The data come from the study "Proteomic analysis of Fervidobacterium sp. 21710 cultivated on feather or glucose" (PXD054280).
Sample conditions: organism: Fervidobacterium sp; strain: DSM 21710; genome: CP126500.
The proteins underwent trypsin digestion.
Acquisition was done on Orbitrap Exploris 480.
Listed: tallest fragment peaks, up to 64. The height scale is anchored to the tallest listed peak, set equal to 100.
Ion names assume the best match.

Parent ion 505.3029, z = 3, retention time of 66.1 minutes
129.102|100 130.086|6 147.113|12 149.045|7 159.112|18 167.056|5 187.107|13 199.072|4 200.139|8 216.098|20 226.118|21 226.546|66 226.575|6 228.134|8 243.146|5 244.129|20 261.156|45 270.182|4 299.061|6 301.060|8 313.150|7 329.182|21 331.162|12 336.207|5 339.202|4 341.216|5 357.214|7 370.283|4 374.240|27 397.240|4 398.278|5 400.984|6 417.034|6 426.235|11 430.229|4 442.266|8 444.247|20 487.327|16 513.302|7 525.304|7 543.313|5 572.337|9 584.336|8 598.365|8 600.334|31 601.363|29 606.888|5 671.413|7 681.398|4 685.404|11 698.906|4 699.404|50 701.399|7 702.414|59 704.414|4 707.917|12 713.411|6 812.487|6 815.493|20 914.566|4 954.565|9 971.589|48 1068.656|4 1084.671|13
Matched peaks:
| m/z | ion |
|---|---|
| 129.102 | y1-H2O |
| 702.414 | y6 |
| 699.404 | b7 |
| 971.589 | y9 |
| 261.156 | y2 |
| 600.334 | b6 |
| 601.363 | y5 |
| 374.240 | y3 |
| 329.182 | internal ITN |
| 444.247 | internal SDKI |
| 244.129 | y2-NH3 |
| 815.493 | y7 |
| 216.098 | internal TN |
| 159.112 | a2 |
| 487.327 | y4 |
| 1084.671 | y10 |
| 187.107 | b2 |
| 331.162 | internal SDK |
| 707.917 | y13++ |
| 147.113 | y1 |
| 572.337 | a6 |
| 954.565 | y9-NH3 |
| 200.139 | internal NL-CO |
| 228.134 | internal NL |
| 442.266 | internal ITNL |
| 584.336 | y5-NH3 |
| 313.150 | internal SDK-H2O |
| 357.214 | y3-NH3 |
| 671.413 | a7 |
| 525.304 | b5-H2O |
| 130.086 | y1-NH3 |
| 812.487 | b8 |
| 543.313 | b5 |
| 341.216 | internal NLL |
| 243.146 | y2-H2O |
| 398.278 | internal KIGV |
| 606.888 | y11++ |
| 914.566 | y8 |
| 270.182 | internal IGV |
| 430.229 | b4 |
| 698.906 | y13-H2O++ |
| 681.398 | b7-H2O |
Proposed peptide: VSDKIGVITNLLNK
Estimated probability: 99%
Molecular formula: C67H120N18O21
Theoretical neutral mass: 1512.8875 Da
Precursor error: -0.4 ppm
Share of listed intensity explained: 78%
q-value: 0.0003
Precursor neutral mass: 1512.887 Da
Order not shown by the fragments: none